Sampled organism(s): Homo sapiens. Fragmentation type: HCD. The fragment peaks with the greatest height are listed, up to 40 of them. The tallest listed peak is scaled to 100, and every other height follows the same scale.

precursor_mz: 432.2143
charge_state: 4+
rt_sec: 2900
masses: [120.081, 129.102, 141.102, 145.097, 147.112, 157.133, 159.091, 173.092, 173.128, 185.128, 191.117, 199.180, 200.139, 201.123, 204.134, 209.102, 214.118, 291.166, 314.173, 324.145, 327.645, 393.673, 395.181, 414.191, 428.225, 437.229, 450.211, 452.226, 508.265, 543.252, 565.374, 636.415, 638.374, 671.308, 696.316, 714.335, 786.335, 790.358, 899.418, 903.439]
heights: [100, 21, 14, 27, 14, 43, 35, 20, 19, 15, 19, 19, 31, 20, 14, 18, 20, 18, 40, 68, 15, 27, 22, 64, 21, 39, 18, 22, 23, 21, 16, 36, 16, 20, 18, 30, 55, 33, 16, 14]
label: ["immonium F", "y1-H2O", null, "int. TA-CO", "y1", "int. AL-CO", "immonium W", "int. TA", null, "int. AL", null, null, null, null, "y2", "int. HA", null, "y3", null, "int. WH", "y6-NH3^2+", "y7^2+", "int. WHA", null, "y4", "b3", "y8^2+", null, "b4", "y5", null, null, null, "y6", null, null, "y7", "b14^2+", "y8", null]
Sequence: IWHAFTALDQDHSGK (almost certain, 99%)
Modified residues: none; Formula: C78H112N22O23; Monoisotopic mass: 1724.8271 Da; Intensity explained: 64%; Backbone bonds with an ion: 10 of 14; Protein match: Switch-associated protein 70 (SWAP70, Q9UH65); Taxon: Homo sapiens; Order taken from the database: I1-H3, F5-A7